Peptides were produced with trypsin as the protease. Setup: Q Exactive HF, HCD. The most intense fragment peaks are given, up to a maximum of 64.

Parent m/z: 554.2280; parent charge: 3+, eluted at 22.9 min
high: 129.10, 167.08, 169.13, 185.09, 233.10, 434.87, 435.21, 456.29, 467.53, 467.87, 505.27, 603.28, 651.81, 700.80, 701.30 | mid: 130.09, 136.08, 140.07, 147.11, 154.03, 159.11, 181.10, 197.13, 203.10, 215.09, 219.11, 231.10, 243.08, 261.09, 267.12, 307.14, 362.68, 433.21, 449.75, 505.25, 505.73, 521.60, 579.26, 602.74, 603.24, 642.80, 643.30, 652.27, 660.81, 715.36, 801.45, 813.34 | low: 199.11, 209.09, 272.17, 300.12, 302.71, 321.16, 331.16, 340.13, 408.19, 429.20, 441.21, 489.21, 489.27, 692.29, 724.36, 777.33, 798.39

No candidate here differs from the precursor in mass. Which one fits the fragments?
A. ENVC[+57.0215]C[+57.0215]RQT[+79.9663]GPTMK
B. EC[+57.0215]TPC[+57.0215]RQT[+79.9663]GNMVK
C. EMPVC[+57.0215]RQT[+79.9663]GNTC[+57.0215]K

C; EMPVC[+57.0215]RQT[+79.9663]GNTC[+57.0215]K. The counts of b and y ions that match are 1 for A, 1 for B and 8 for C.

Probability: 0.99
Peaks accounted for:
y1-H2O 129.10
y1-NH3 130.09
y1 147.11
a2 233.10
b2-H2O 243.08
b2 261.09
y2 307.14
b3-H2O 340.13
y3 408.19
y11+++ 467.53
y11+++ isotope 467.87
y5 579.26
y9++ 602.74
y9++ isotope 603.24
y10-H3PO4++ 603.28
y11-H3PO4++ 651.81
y10++ 652.27
y11-NH3++ 692.29
y11++ 700.80
y11++ isotope 701.30